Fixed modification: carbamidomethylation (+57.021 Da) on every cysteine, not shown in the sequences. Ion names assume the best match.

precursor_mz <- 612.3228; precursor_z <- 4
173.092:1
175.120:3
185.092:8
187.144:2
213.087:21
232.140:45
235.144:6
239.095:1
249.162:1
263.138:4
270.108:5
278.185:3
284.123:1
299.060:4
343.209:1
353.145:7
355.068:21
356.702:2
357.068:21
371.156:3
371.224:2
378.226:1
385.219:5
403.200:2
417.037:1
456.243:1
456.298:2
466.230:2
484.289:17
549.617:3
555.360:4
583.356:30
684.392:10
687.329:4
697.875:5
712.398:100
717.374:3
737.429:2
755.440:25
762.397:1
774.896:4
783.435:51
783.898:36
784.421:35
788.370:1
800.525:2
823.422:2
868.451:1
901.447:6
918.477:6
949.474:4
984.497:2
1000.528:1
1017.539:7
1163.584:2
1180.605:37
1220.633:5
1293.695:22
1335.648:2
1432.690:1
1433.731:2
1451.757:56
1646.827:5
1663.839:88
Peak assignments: y1 at 175.120 | internal PD-CO at 185.092 | internal PD at 213.087 | y2 at 232.140 | internal YV-CO at 235.144 | internal YV at 263.138 | internal PDG at 270.108 | internal APD at 284.123 | b6^2+ at 356.702 | internal PDGT at 371.156 | b3 at 385.219 | y7^2+ at 403.200 | b4 at 484.289 | a5 at 555.360 | b5 at 583.356 | y12^2+ at 697.875 | b6 at 712.398 | y13-H2O^2+ at 717.374 | a7 at 755.440 | y14-H2O^2+ at 774.896 | b7 at 783.435 | y14^2+ at 783.898 | y7-NH3 at 788.370 | y15-H2O^2+ at 823.422 | y8-NH3 at 901.447 | y8 at 918.477 | y9 at 1017.539 | y10-NH3 at 1163.584 | y10 at 1180.605 | y11 at 1293.695 | y13 at 1451.757 | y15-NH3 at 1646.827 | y15 at 1663.839
Candidates, best first: {"IRDVVEAPDGTLYVLTSNRDGR": 0.99}
Mods: none | Molecular formula: C104H172N32O36 | Mass error: +0.4 ppm | Bonds covered: 15 of 21 | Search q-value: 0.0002 | Organism: Nitrososphaera viennensis | Precursor neutral mass: 2445.262 Da | Order not shown by the fragments: I1-D3, T16-D20

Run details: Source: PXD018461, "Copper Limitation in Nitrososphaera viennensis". The specimen is from Nitrososphaera viennensis EN76. Sample details: strain: EN76; material: cells; treatment: copper limitation (TETA chelator); time: 13 days; extract: TRIzol protein extract. Protease for the digest: trypsin. Measured on Q Exactive Plus. Fragment peaks have been charge-reduced to 1+ wherever their charge could be determined.